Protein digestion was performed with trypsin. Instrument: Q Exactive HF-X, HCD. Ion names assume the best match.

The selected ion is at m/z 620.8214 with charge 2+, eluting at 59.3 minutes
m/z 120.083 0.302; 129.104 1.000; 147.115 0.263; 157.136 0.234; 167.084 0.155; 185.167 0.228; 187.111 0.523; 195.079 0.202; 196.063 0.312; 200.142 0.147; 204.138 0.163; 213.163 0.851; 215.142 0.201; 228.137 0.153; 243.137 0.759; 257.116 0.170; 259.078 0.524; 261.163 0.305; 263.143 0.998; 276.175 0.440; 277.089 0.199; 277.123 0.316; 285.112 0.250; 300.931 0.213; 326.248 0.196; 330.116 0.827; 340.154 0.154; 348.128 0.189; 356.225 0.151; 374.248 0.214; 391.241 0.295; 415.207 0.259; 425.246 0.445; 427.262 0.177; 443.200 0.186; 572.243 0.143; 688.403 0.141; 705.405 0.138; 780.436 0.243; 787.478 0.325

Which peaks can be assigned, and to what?
mz,ion
263.143,y(2)+
391.241,y(3)+
780.436,y(6)+
277.089,b(2)+
348.128,b(3)+
259.078,b(2)-H2O+
330.116,b(3)-H2O+
443.200,b(4)-H2O+
572.243,b(5)-H2O+
356.225,internal IEL
427.262,internal AIEL
120.083,imm F

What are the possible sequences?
{"EM[+15.9949]AIELFKPF": "90%"}

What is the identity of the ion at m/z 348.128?
Ion b(3)+ is the peak at m/z 348.128: the first 3 residues (EMA), charge 1+.

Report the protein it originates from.
DNA-directed RNA polymerase subunit beta' (rpoC, P77839, Brochothrix thermosphacta), residues 360 to 369; it is shared, with other genes numbering 2.